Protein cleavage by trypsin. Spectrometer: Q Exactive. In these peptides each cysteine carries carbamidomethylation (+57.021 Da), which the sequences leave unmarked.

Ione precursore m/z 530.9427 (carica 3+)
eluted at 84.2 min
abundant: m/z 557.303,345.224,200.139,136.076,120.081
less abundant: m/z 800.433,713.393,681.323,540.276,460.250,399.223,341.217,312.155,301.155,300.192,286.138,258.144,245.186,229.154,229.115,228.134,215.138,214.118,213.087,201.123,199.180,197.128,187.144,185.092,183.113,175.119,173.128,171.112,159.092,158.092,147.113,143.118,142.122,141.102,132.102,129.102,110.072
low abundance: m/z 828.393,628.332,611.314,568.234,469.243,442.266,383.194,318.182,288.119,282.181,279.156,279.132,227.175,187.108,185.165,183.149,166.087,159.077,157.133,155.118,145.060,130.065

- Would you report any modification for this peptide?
  No reportable modification.

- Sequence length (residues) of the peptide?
  Its length is 15 residues.

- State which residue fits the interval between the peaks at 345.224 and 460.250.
  Delta = 115.026; match: aspartate (D) (residue mass 115.027).

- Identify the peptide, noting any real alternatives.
  #1 NLLTGEYSGVPDVAR - 99%

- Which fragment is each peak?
  175.119 is y1, 345.224 is y3, 460.250 is y4, 557.303 is y5, 279.156 is y5 2+, 713.393 is y7, 228.134 is b2, 341.217 is b3, 442.266 is b4, 628.332 is b6, 158.092 is y1-NH3, 540.276 is y5-NH3, 200.139 is a2, 143.118 is int VA-CO, 145.060 is int SG, 159.077 is int TG, 171.112 is int VA, 185.092 is int PD-CO, 187.144 is int LT-CO, 197.128 is int VP, 199.180 is int LL-CO, 213.087 is int PD, 215.138 is int LT, 227.175 is int LL, 286.138 is int DVA, 288.119 is int TGE, 312.155 is int VPD, 383.194 is int PDVA, 136.076 is imm. Y

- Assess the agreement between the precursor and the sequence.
  Using the theoretical m/z of 530.9423, one obtains an error of +0.8 ppm.

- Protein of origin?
  Aconitate hydratase, mitochondrial (aco2, Q6PEI6), residues 636 to 650.

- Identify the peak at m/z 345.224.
  Ion: y3. m/z: 345.224. Corresponds to the last 3 residues (VAR), charge 1+.